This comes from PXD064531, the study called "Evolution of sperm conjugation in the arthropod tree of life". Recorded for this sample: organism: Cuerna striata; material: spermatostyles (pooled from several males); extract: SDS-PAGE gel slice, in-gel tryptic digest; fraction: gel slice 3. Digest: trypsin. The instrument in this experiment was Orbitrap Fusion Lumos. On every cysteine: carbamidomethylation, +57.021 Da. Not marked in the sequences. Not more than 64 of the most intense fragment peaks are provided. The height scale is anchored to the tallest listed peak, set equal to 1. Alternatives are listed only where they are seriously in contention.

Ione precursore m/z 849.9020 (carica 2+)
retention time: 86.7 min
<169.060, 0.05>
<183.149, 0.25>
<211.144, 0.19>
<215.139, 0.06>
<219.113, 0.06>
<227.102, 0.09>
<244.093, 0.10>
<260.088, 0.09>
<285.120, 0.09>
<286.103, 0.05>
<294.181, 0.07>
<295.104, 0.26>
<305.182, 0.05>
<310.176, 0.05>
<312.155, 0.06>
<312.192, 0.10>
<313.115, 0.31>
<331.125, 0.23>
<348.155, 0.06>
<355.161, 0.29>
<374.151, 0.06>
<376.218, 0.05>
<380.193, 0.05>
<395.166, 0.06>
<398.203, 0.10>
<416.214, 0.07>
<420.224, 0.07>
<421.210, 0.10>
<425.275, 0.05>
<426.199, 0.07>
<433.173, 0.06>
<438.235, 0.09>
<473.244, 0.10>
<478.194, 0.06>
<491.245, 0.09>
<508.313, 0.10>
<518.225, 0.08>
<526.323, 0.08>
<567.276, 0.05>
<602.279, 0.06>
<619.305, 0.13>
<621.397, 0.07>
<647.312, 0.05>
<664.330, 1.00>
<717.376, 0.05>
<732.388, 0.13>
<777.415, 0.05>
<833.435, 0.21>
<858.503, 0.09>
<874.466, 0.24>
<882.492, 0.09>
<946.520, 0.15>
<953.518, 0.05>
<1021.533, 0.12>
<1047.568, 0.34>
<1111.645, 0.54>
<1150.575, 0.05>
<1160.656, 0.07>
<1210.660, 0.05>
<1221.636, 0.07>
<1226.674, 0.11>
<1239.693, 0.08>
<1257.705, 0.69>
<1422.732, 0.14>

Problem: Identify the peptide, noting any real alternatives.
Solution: ASGDFAEFPIPEQYK
Estimated probability: 99%
Could also be: none found

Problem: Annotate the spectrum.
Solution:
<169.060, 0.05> unknown
<183.149, 0.25> unknown
<211.144, 0.19> unknown
<215.139, 0.06> unknown
<219.113, 0.06> unknown
<227.102, 0.09> unknown
<244.093, 0.10> unknown
<260.088, 0.09> internal SGD
<285.120, 0.09> unknown
<286.103, 0.05> unknown
<294.181, 0.07> unknown
<295.104, 0.26> unknown
<305.182, 0.05> unknown
<310.176, 0.05> y2+
<312.155, 0.06> unknown
<312.192, 0.10> unknown
<313.115, 0.31> b4-H2O+
<331.125, 0.23> b4+
<348.155, 0.06> internal FAE
<355.161, 0.29> internal PEQ
<374.151, 0.06> unknown
<376.218, 0.05> unknown
<380.193, 0.05> unknown
<395.166, 0.06> unknown
<398.203, 0.10> unknown
<416.214, 0.07> unknown
<420.224, 0.07> y3-H2O+
<421.210, 0.10> y3-NH3+
<425.275, 0.05> unknown
<426.199, 0.07> unknown
<433.173, 0.06> unknown
<438.235, 0.09> y3+
<473.244, 0.10> unknown
<478.194, 0.06> b5+
<491.245, 0.09> unknown
<508.313, 0.10> unknown
<518.225, 0.08> internal PEQY
<526.323, 0.08> unknown
<567.276, 0.05> y4+
<602.279, 0.06> unknown
<619.305, 0.13> unknown
<621.397, 0.07> unknown
<647.312, 0.05> y5-NH3+
<664.330, 1.00> y5+
<717.376, 0.05> unknown
<732.388, 0.13> unknown
<777.415, 0.05> y6+
<833.435, 0.21> unknown
<858.503, 0.09> unknown
<874.466, 0.24> y7+
<882.492, 0.09> unknown
<946.520, 0.15> unknown
<953.518, 0.05> unknown
<1021.533, 0.12> y8+
<1047.568, 0.34> unknown
<1111.645, 0.54> unknown
<1150.575, 0.05> y9+
<1160.656, 0.07> unknown
<1210.660, 0.05> unknown
<1221.636, 0.07> unknown
<1226.674, 0.11> unknown
<1239.693, 0.08> unknown
<1257.705, 0.69> unknown
<1422.732, 0.14> unknown
Likely interfering peptide: VNCVDPGVIVTELQR, charge 2, m/z 849.95; its peaks: b3+ = 374.151, y7+ = 858.503, y10+ = 1111.645, y11+ = 1226.674